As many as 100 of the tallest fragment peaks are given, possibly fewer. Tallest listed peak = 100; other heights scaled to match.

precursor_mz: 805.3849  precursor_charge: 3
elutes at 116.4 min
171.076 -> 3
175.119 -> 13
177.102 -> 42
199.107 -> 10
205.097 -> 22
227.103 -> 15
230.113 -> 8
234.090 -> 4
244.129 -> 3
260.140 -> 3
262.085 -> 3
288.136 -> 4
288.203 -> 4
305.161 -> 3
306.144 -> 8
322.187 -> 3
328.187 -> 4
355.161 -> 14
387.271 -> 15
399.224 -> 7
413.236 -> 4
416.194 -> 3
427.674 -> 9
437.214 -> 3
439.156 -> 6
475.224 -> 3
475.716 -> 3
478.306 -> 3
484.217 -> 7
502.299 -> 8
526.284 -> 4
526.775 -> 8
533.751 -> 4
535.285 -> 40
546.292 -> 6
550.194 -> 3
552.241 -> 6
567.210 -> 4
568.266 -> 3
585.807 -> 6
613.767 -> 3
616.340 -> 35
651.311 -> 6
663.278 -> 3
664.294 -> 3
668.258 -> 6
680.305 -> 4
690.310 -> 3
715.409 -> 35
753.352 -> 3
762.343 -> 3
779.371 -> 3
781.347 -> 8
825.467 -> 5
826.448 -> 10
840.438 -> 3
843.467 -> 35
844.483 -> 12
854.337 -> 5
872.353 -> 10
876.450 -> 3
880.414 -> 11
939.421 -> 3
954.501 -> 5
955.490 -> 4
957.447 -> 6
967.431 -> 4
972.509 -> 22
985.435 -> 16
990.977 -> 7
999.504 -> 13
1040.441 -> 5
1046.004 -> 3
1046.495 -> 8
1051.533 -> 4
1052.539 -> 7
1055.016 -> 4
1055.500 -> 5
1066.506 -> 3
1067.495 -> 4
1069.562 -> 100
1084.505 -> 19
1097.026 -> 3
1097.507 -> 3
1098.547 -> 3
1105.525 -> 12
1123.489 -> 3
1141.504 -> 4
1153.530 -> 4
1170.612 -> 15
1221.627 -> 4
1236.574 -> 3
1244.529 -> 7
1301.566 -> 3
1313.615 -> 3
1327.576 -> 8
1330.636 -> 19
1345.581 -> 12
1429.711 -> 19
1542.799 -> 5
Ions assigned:
m/z 175.119: y1
m/z 177.102: a2
m/z 199.107: internal-TP
m/z 205.097: b2
m/z 227.103: internal-PE
m/z 230.113: internal-TQ
m/z 234.090: internal-C(+57.02)T-28
m/z 262.085: internal-C(+57.02)T
m/z 288.136: b3-18
m/z 288.203: y2
m/z 306.144: b3
m/z 322.187: internal-AHI
m/z 328.187: internal-DVI
m/z 355.161: internal-PEQ
m/z 387.271: y3
m/z 413.236: y7-18(2+)
m/z 416.194: b4-18
m/z 427.674: b8-18(2+)
m/z 437.214: internal-DAHI
m/z 439.156: internal-DDAH
m/z 484.217: b9-18(2+)
m/z 502.299: y4
m/z 526.284: y9-18(2+)
m/z 526.775: y9-17(2+)
m/z 533.751: b10-18(2+)
m/z 535.285: y9(2+)
m/z 585.807: y10(2+)
m/z 613.767: b11-18(2+)
m/z 616.340: y5
m/z 664.294: b12-18(2+)
m/z 715.409: y6
m/z 826.448: y7-17
m/z 843.467: y7
m/z 854.337: b8-18
m/z 872.353: b8
m/z 954.501: y8-18
m/z 955.490: y8-17
m/z 957.447: a9
m/z 967.431: b9-18
m/z 972.509: y8
m/z 985.435: b9
m/z 990.977: y17(2+)
m/z 1046.004: y18-18(2+)
m/z 1046.495: y18-17(2+)
m/z 1052.539: y9-17
m/z 1069.562: y9
m/z 1084.505: b10
m/z 1105.525: y19(2+)
m/z 1170.612: y10
m/z 1244.529: b11
m/z 1313.615: y11-17
m/z 1327.576: b12-18
m/z 1330.636: y11
m/z 1345.581: b12
m/z 1429.711: y12
m/z 1542.799: y13
Putative peptide: GFTQDDAHIVC(+57.02)TPEQVNDVIR
Confidence: 99%
Molecular formula: C102H160N30O36S; Mass error: -0.1 ppm; Matched intensity: 79%; Bonds covered: 16 of 20; Source protein: Threonine--tRNA ligase (thrS, O67583); Protein positions: 380-400; Measured neutral mass: 2413.133 Da

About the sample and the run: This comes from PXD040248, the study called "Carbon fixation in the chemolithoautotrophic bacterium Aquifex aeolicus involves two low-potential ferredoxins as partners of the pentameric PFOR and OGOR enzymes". Taxon: Aquifex aeolicus. The sample: strain: VF5; material: cells; medium: SME mineral medium with thiosulfate under H2/CO2; time: late exponential phase; extract: total protein extract (5% SDS), S-Trap digestion. Digestion of the proteins employed trypsin. The fragmentation method was HCD, and the measurements were made on Q Exactive.